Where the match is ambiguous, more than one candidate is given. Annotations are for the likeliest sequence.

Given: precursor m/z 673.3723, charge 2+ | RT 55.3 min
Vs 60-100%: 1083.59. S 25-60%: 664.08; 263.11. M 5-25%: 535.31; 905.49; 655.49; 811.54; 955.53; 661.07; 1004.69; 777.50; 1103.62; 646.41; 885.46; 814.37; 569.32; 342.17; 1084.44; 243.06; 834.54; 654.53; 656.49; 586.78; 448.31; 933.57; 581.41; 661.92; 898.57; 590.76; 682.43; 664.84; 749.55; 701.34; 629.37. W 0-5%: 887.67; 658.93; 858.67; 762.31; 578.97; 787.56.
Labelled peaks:
263.11 → y2 +PF
448.31 → y4 +GK
535.31 → y5 +S
777.50 → y7 +IE
905.49 → y8 +Q
1004.69 → y9 +V
1103.62 → y10 +V
243.06 → b2 +IE
342.17 → b3 +V
569.32 → b5 +VQ
682.43 → b6 +I
811.54 → b7 +E
898.57 → b8 +S
955.53 → b9 +G
1083.59 → b10 +K
646.41 → y6-H2O
654.53 → a6
664.08 → parent-H2O^2
1084.44 → b10 13C
Peptide candidates:
1. IEVVQIESGKPF 0.99
Elemental formula: C62H100N14O19; Theoretical neutral mass: 1344.7289 Da; Precursor mass error: +0.8 ppm; Matched intensity: 70%; Bond coverage: 9 of 11; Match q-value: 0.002; Protein: Trigger factor (tig, A0A1M6FL79); Residues: 93-104; Organism: Butyrivibrio fibrisolvens; Stretches of unproven order: I1-E2, P11-F12

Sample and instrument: Sample details: medium: YCFA medium. The proteins were cleaved with trypsin. The method of fragmentation was CID. MS2 resolution: low (0.5 m/z tolerance).